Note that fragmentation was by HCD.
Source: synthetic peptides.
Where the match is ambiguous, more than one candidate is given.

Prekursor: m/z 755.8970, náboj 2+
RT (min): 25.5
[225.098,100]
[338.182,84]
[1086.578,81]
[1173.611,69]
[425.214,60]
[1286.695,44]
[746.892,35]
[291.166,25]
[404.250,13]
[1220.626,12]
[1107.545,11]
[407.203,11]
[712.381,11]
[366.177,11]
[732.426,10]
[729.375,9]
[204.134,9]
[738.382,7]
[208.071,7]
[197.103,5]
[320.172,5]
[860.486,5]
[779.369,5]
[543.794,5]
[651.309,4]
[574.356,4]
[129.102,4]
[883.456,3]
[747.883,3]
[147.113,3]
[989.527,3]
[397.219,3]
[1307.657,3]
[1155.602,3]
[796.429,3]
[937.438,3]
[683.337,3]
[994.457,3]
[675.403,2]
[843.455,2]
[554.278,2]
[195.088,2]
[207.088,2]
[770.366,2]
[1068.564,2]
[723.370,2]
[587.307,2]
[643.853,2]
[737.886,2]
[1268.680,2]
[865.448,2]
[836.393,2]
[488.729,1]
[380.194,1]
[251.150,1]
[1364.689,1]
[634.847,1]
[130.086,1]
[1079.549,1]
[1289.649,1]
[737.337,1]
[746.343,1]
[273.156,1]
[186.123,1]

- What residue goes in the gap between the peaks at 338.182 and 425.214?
  The interval measures 87.032 and matches serine (S), residue mass 87.032.

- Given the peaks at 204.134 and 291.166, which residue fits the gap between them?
  Measured gap 87.032 versus residue mass 87.032: a match to serine (S).

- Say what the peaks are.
  147.113 -> y1, 204.134 -> y2, 291.166 -> y3, 404.250 -> y4, 574.356 -> y6, 675.403 -> y7, 732.426 -> y8, 860.486 -> y9, 989.527 -> y10, 1086.578 -> y11, 543.794 -> y11 2+, 1173.611 -> y12, 587.307 -> y12 2+, 1286.695 -> y13, 643.853 -> y13 2+, 712.381 -> y14 2+, 225.098 -> b2, 338.182 -> b3, 425.214 -> b4, 651.309 -> b6, 779.369 -> b7, 836.393 -> b8, 937.438 -> b9, 994.457 -> b10, 1107.545 -> b11, 554.278 -> b11 2+, 1220.626 -> b12, 1307.657 -> b13, 1364.689 -> b14, 129.102 -> y1-H2O, 130.086 -> y1-NH3, 186.123 -> y2-H2O, 273.156 -> y3-H2O, 843.455 -> y9-NH3, 1068.564 -> y11-H2O, 1155.602 -> y12-H2O, 1268.680 -> y13-H2O, 634.847 -> y13-H2O 2+, 207.088 -> b2-H2O, 320.172 -> b3-H2O, 407.203 -> b4-H2O, 488.729 -> b10-H2O 2+, 1289.649 -> b13-H2O, 197.103 -> a2, 397.219 -> a4, 1079.549 -> a11, 746.892 -> prec-H2O 2+, 251.150 -> int(HL)

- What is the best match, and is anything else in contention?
  - SHLSPEQGTGIISGK	firm, 99%

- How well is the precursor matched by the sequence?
  The calculated value is m/z 755.8966, and the resulting error is +0.5 ppm.

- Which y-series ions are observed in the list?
  y1, y2, y3, y4, y6, y7, y8, y9, y10, y11, y12, y13 and y14.

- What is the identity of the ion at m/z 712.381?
  The signal at m/z 712.381 corresponds to y14 2+, namely the last 14 residues (HLSPEQGTGIISGK), charge 2+.

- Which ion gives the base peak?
  The ion observed at m/z 225.098 is b2. It represents the first 2 residues (SH), charge 1+.